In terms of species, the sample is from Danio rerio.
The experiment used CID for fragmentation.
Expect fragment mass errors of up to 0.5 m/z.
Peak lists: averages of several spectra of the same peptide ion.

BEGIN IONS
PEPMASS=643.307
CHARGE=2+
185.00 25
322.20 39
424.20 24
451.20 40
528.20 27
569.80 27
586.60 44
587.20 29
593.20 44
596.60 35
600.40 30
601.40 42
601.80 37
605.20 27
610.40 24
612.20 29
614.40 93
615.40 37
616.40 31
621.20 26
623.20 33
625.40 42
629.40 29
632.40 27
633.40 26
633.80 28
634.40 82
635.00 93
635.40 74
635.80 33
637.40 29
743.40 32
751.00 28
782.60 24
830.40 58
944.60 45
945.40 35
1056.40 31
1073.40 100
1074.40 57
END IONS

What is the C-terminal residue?
Arginine, symbol R.

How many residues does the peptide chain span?
Number of residues: 10.

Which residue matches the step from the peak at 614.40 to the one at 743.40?
Difference 129.00, in line with glutamate (E) (residue mass 129.04).

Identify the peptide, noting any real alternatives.
#1 LVENSEYEFR	high, 99%

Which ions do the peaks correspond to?
mz,ion
185.00,a2
322.20,y2
451.20,y3
587.20,y9 2+
614.40,y4
615.40,y4 iso1
634.40,parent-H2O 2+
743.40,y5
830.40,y6
944.60,y7
945.40,y7 iso1
1073.40,y8
1074.40,y8 iso1

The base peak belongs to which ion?
The peak at m/z 1073.40 belongs to y8, i.e. the last 8 residues (ENSEYEFR), charge 1+.

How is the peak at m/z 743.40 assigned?
What appears at m/z 743.40 is y5, namely the last 5 residues (EYEFR), charge 1+.

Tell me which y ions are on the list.
y2, y3, y4, y5, y6, y7, y8 and y9.